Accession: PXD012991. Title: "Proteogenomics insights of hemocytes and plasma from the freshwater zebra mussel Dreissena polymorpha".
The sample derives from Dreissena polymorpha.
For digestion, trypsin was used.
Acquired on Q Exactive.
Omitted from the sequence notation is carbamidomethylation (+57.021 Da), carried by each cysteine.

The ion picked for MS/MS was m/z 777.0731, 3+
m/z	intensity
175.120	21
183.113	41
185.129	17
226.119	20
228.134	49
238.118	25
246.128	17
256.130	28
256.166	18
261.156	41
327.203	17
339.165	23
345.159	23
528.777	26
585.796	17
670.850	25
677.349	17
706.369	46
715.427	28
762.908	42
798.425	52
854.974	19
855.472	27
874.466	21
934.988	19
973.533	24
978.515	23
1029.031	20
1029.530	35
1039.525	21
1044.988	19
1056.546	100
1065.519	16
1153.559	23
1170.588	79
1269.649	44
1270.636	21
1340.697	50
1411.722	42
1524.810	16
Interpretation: K[+43.0058]TTSCLALAAVNPEDRNALNK
P(correct): 0.85
Modifications: carbamylation on K1
Molecular formula: C96H165N31O34S
Calculated mass: 2328.1856 Da
Share of listed intensity explained: 79%
Backbone bonds with an ion: 13 of 20
Source protein: 60S ribosomal protein L7a (DPMN_156138, A0A9D4J7A4)
Residues: 197-217
Order not fixed by the main ion series: K1-T2, P13-D15, R16-L19, N20-K21
Peak labels:
175.120	21	unknown
183.113	41	unknown
185.129	17	internal LA
226.119	20	unknown
228.134	49	internal LN
238.118	25	unknown
246.128	17	unknown
256.130	28	b2-NH3
256.166	18	internal ALA
261.156	41	y2
327.203	17	internal ALAA
339.165	23	unknown
345.159	23	internal CLA
528.777	26	y9++
585.796	17	y10++
670.850	25	y12++
677.349	17	b13-NH3++
706.369	46	y13++
715.427	28	y6
762.908	42	y14++
798.425	52	y15++
854.974	19	y16++
855.472	27	y16++ M+1
874.466	21	unknown
934.988	19	y17++
973.533	24	unknown
978.515	23	y18++
1029.031	20	y19++
1029.530	35	y19++ M+1
1039.525	21	y9-NH3
1044.988	19	unknown
1056.546	100	y9
1065.519	16	unknown
1153.559	23	y10-NH3
1170.588	79	y10
1269.649	44	y11
1270.636	21	unknown
1340.697	50	y12
1411.722	42	y13
1524.810	16	y14